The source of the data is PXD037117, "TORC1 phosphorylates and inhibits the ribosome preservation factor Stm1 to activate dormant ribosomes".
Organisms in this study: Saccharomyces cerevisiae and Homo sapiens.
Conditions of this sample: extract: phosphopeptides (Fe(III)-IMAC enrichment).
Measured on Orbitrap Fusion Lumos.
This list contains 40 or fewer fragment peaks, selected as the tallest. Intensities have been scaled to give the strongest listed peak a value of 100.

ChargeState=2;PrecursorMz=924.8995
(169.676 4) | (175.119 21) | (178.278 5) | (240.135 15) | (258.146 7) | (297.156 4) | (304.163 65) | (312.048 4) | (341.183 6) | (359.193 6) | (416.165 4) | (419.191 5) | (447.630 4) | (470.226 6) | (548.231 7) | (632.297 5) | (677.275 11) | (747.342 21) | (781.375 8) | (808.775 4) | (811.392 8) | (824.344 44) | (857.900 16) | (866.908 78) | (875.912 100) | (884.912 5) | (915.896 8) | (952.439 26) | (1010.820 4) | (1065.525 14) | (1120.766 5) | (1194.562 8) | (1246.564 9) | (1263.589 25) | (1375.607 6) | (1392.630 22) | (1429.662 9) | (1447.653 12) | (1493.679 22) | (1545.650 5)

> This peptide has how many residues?
14 residues.

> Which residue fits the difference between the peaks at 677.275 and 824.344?
With a residue mass of 147.068, phenylalanine (F) matches the gap of 147.069.

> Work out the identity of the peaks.
y1: 175.119
b2-H2O: 240.135
b2: 258.146
y2: 304.163
b3-H2O: 341.183
b3: 359.193
y3: 419.191
b4-H2O: 470.226
y4: 548.231
y10-H3PO4++: 632.297
y5: 677.275
y12-H3PO4++: 747.342
y13-H3PO4++: 811.392
y6: 824.344
precursor-H3PO4++: 875.912
precursor-H2O++: 915.896
y7: 952.439
y8: 1065.525
y9: 1194.562
y10-H3PO4: 1263.589
y11-H3PO4: 1392.630
b12-H3PO4: 1447.653
y12-H3PO4: 1493.679
b12: 1545.650

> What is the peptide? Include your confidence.
EKTES(ph)ELKFEEDER
Match confidence: 0.99

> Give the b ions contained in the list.
b2, b3 and b12.

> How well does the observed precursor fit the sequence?
Theory gives m/z 924.8986; the error is then +1.0 ppm.

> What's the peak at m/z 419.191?
At m/z 419.191: y3, corresponding to the last 3 residues (DER), charge 1+.

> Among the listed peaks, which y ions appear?
y1, y2, y3, y4, y5, y6, y7, y8 and y9.